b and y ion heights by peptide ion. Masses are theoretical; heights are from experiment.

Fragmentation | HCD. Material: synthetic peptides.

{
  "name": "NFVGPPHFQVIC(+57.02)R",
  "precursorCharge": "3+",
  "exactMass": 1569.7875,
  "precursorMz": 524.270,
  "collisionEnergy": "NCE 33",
  "mass_to_charge": [175.119, 262.119, 335.150, 361.187, 448.234, 480.248, 528.774, 547.302, 577.300, 605.811, 655.345, 675.361, 728.880, 822.429, 959.488, 1056.541, 1153.594],
  "i": [43, 30, 10, 13, 13, 34, 29, 17, 93, 96, 25, 31, 4, 53, 38, 100, 4],
  "ann": ["y_1", "b_2", "y_2", "b_3", "y_3", "y_7^2", "y_8^2", "y_4", "y_9^2", "y_10^2", "y_11^2", "y_5", "y_12^2", "y_6", "y_7", "y_8", "y_9"]
}

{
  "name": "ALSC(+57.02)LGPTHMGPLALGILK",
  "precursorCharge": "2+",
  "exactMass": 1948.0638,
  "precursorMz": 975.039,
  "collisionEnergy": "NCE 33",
  "mass_to_charge": [147.113, 185.128, 260.197, 430.302, 432.191, 543.386, 614.424, 702.905, 824.560, 881.582, 882.979, 937.456, 1012.622, 1068.496, 1125.518, 1149.681, 1335.655, 1347.782, 1404.803, 1406.692, 1517.887, 1519.776, 1576.797, 1689.881],
  "i": [88, 49, 100, 75, 18, 26, 24, 30, 18, 81, 37, 32, 63, 28, 19, 36, 32, 64, 90, 54, 25, 16, 46, 24],
  "ann": ["y_1", "b_2", "y_2", "y_4", "b_4", "y_5", "y_6", "y_14^2", "y_8", "y_9", "y_17^2", "b_9", "y_10", "b_10", "b_11", "y_11", "b_13", "y_13", "y_14", "b_14", "y_15", "b_15", "b_16", "b_17"]
}

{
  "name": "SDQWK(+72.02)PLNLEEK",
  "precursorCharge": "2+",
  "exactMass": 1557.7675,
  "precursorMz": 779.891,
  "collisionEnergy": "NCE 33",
  "mass_to_charge": [147.113, 203.066, 276.155, 331.125, 405.198, 421.735, 517.204, 518.282, 521.793, 632.325, 717.320, 745.409, 842.462, 1042.578, 1228.657],
  "i": [5, 9, 5, 27, 4, 1, 13, 6, 1, 11, 9, 4, 100, 24, 8],
  "ann": ["y_1", "b_2", "y_2", "b_3", "y_3", "y_7^2", "b_4", "y_4", "y_8^2", "y_5", "b_5", "y_6", "y_7", "y_8", "y_9"]
}

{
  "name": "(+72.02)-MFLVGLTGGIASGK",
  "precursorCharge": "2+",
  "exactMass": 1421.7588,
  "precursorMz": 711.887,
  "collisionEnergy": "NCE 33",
  "mass_to_charge": [147.113, 204.069, 204.134, 291.166, 351.137, 362.203, 464.221, 532.309, 563.290, 589.330, 620.311, 690.378, 803.462, 860.484, 959.552, 1072.636],
  "i": [5, 6, 6, 13, 100, 21, 54, 7, 13, 23, 12, 25, 10, 65, 27, 5],
  "ann": ["y_1", "b_1", "y_2", "y_3", "b_2", "y_4", "b_3", "y_6", "b_4", "y_7", "b_5", "y_8", "y_9", "y_10", "y_11", "y_12"]
}

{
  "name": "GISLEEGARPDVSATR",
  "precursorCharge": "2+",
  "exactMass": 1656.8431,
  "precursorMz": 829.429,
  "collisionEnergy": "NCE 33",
  "mass_to_charge": [171.113, 175.119, 258.145, 276.167, 347.204, 434.236, 451.246, 486.765, 500.271, 515.275, 533.304, 579.797, 629.314, 648.331, 700.860, 744.376, 745.384, 757.373, 913.474, 1125.553, 1224.622, 1311.654, 1382.691, 1483.739],
  "i": [16, 100, 27, 6, 5, 11, 5, 2, 4, 47, 97, 30, 2, 2, 5, 10, 47, 4, 18, 82, 6, 9, 7, 14],
  "ann": ["b_2", "y_1", "b_3", "y_2", "y_3", "y_4", "y_8^2", "y_9^2", "b_5", "y_10^2", "y_5", "y_11^2", "b_6", "y_6", "y_13^2", "y_14^2", "y_7", "b_8", "b_9", "b_11", "b_12", "b_13", "b_14", "b_15"]
}

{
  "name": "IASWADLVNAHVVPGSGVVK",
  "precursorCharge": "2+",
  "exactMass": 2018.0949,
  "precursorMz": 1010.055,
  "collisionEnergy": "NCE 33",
  "mass_to_charge": [147.113, 185.128, 246.181, 272.160, 345.250, 402.271, 458.240, 489.303, 529.277, 546.325, 582.330, 643.377, 644.304, 688.406, 742.446, 745.920, 757.388, 781.438, 841.514, 856.456, 874.478, 917.994, 970.499, 978.573, 1041.536, 1049.610, 1163.653, 1178.595, 1262.722, 1277.664, 1375.806, 1376.732, 1490.833, 1561.870],
  "i": [14, 10, 18, 8, 2, 6, 5, 3, 3, 4, 2, 100, 12, 2, 28, 3, 4, 2, 14, 4, 5, 3, 2, 23, 6, 11, 26, 13, 15, 19, 6, 19, 8, 7],
  "ann": ["y_1", "b_2", "y_2", "b_3", "y_3", "y_4", "b_4", "y_5", "b_5", "y_6", "y_12^2", "y_7", "b_6", "y_14^2", "y_8", "y_15^2", "b_7", "y_16^2", "y_9", "b_8", "y_17^2", "y_18^2", "b_9", "y_10", "b_10", "y_11", "y_12", "b_11", "y_13", "b_12", "y_14", "b_13", "y_15", "y_16"]
}

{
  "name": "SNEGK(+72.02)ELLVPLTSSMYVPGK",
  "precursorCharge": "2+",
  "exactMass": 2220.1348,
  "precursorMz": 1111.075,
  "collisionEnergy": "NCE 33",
  "mass_to_charge": [147.113, 202.082, 204.134, 301.187, 331.125, 388.146, 400.255, 563.319, 588.262, 694.359, 717.305, 830.389, 868.423, 911.451, 943.473, 969.471, 1042.542, 1179.608, 1278.676, 1391.760, 1504.844, 1633.887],
  "i": [10, 8, 13, 100, 9, 6, 15, 7, 16, 4, 16, 20, 6, 3, 10, 7, 7, 85, 26, 11, 6, 4],
  "ann": ["y_1", "b_2", "y_2", "y_3", "b_3", "b_4", "y_4", "y_5", "b_5", "y_6", "b_6", "b_7", "y_8", "b_16^2", "b_8", "y_9", "b_9", "y_11", "y_12", "y_13", "y_14", "y_15"]
}

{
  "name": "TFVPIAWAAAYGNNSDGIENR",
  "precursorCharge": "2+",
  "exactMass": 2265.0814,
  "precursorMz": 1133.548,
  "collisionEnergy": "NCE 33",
  "mass_to_charge": [175.119, 249.123, 289.162, 418.204, 558.329, 588.310, 1075.476, 1238.540, 1309.577, 1380.614, 1451.651, 1637.730, 1708.767, 1918.904],
  "i": [43, 72, 35, 20, 20, 100, 53, 48, 53, 66, 68, 36, 19, 16],
  "ann": ["y_1", "b_2", "y_2", "y_3", "b_5", "y_5", "y_10", "y_11", "y_12", "y_13", "y_14", "y_15", "y_16", "y_18"]
}

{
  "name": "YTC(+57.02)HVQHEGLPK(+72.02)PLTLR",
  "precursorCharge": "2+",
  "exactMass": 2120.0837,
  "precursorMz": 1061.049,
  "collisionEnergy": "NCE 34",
  "mass_to_charge": [175.119, 288.203, 389.251, 599.388, 661.801, 848.978, 896.556, 1009.640, 1066.662, 1112.458, 1195.704, 1332.763, 1460.822, 1559.890],
  "i": [58, 14, 14, 54, 33, 14, 100, 17, 84, 20, 66, 83, 90, 41],
  "ann": ["y_1", "y_2", "y_3", "y_5", "b_11^2", "y_14^2", "y_7", "y_8", "y_9", "b_9", "y_10", "y_11", "y_12", "y_13"]
}

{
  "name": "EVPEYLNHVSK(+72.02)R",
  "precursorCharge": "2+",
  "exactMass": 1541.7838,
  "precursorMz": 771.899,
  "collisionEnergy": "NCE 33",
  "mass_to_charge": [175.119, 229.118, 375.235, 406.722, 462.267, 463.264, 544.796, 561.336, 609.317, 657.844, 698.394, 707.378, 812.437, 925.521, 1088.585, 1217.627, 1314.680],
  "i": [14, 7, 4, 4, 20, 4, 20, 16, 7, 100, 24, 6, 39, 24, 24, 12, 40],
  "ann": ["y_1", "b_2", "y_2", "y_6^2", "y_3", "y_7^2", "y_8^2", "y_4", "y_9^2", "y_10^2", "y_5", "y_11^2", "y_6", "y_7", "y_8", "y_9", "y_10"]
}

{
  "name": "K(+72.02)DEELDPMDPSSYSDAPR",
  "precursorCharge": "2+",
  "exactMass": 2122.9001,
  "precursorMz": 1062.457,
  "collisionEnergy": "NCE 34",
  "mass_to_charge": [175.119, 272.172, 316.150, 343.209, 445.193, 574.235, 962.399, 979.448, 1322.568, 1329.552, 1437.595],
  "i": [18, 9, 28, 31, 17, 21, 7, 100, 54, 12, 17],
  "ann": ["y_1", "y_2", "b_2", "y_3", "b_3", "b_4", "y_17^2", "y_9", "y_12", "b_11", "y_13"]
}

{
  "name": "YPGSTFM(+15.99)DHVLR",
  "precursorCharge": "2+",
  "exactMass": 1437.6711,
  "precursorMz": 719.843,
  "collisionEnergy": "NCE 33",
  "mass_to_charge": [175.119, 261.123, 288.203, 318.145, 387.271, 405.177, 467.234, 506.225, 517.758, 524.330, 561.274, 589.785, 638.311, 639.357, 786.393, 915.355, 933.461, 1052.414, 1121.541, 1178.562, 1275.615],
  "i": [31, 16, 16, 10, 13, 6, 5, 3, 6, 57, 9, 15, 100, 16, 12, 4, 21, 2, 12, 47, 9],
  "ann": ["y_1", "b_2", "y_2", "b_3", "y_3", "b_4", "y_7^2", "b_5", "y_8^2", "y_4", "y_9^2", "y_10^2", "y_11^2", "y_5", "y_6", "b_8", "y_7", "b_9", "y_9", "y_10", "y_11"]
}

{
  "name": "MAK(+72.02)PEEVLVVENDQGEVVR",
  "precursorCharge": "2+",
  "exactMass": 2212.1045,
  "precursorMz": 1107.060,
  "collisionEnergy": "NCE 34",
  "mass_to_charge": [175.119, 203.085, 274.187, 373.256, 403.201, 559.320, 687.378, 802.405, 916.448, 1045.491, 1069.560, 1144.559, 1243.628, 1356.712, 1455.780, 1584.823, 1713.865, 1810.918],
  "i": [41, 9, 6, 13, 98, 8, 59, 5, 31, 56, 5, 100, 64, 71, 30, 14, 6, 68],
  "ann": ["y_1", "b_2", "y_2", "y_3", "b_3", "y_5", "y_6", "y_7", "y_8", "y_9", "b_9", "y_10", "y_11", "y_12", "y_13", "y_14", "y_15", "y_16"]
}